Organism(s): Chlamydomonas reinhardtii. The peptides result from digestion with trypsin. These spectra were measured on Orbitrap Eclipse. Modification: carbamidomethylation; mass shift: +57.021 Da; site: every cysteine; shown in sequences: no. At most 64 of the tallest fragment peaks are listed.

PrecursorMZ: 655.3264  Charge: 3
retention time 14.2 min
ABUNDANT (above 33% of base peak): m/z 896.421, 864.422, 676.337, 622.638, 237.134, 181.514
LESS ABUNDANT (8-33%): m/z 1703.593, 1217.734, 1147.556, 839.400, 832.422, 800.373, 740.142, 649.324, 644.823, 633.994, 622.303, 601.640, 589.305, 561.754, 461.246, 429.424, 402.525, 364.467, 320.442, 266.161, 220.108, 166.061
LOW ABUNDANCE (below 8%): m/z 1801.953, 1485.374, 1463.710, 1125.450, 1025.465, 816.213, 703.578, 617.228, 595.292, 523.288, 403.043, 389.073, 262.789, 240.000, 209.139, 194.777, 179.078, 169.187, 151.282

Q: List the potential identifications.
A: VHKGKLEM[Oxidation]EGYSQAQSR
Est. probability: 0.99

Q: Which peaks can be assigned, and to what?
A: 209.14 -> a2 | 237.13 -> b2 | 266.16 -> internal HK | 461.25 -> y4 | 589.31 -> y5 | 622.30 -> y16 3+ | 622.64 -> y16 3+ iso1 | 633.99 -> precursor-CH4SO 3+ | 644.82 -> b11 2+ | 649.32 -> precursor-H2O 3+ | 676.34 -> y6 | 800.37 -> y14 2+ | 832.42 -> y15-CH4SO 2+ | 839.40 -> y7 | 864.42 -> y15 2+ | 896.42 -> y8 | 1025.47 -> y9